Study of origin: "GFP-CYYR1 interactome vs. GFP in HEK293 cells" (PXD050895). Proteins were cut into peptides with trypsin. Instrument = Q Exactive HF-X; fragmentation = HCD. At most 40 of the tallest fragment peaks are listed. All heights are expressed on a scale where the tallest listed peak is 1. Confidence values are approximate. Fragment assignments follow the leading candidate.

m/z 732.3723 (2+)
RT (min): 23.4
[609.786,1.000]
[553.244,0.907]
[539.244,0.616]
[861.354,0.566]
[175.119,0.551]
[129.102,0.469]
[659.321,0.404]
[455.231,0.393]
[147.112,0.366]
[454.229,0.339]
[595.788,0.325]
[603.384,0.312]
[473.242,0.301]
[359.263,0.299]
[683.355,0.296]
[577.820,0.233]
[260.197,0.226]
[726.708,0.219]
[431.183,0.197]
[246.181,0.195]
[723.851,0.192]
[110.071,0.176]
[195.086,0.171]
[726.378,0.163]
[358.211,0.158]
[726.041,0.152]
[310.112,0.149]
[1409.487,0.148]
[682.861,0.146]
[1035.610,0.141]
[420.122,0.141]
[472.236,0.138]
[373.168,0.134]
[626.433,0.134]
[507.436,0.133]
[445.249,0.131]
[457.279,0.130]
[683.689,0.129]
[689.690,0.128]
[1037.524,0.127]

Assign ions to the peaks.
m/z 147.112: y1
m/z 246.181: y2
m/z 359.263: y3
m/z 603.384: y5
m/z 577.820: y9^2
m/z 195.086: b2
m/z 310.112: b3
m/z 861.354: b7
m/z 431.183: b7^2
m/z 553.244: b9^2
m/z 609.786: b10^2
m/z 659.321: b11^2
m/z 129.102: y1-H2O
m/z 723.851: precursor-NH3^2
m/z 358.211: internal-PFL
m/z 457.279: internal-PFLV
m/z 110.071: H immonium

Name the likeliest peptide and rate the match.
GHDEREHPFLVK
Chance of being right: 99%

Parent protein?
DNA-dependent protein kinase catalytic subunit (PRKDC, P78527), residues 3742 to 3753.

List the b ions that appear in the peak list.
b2, b3, b7, b9, b10 and b11.

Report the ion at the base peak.
Ion: b10^2. m/z: 609.786. Corresponds to the first 10 residues (GHDEREHPFL), charge 2+.

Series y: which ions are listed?
y1, y2, y3, y5 and y9.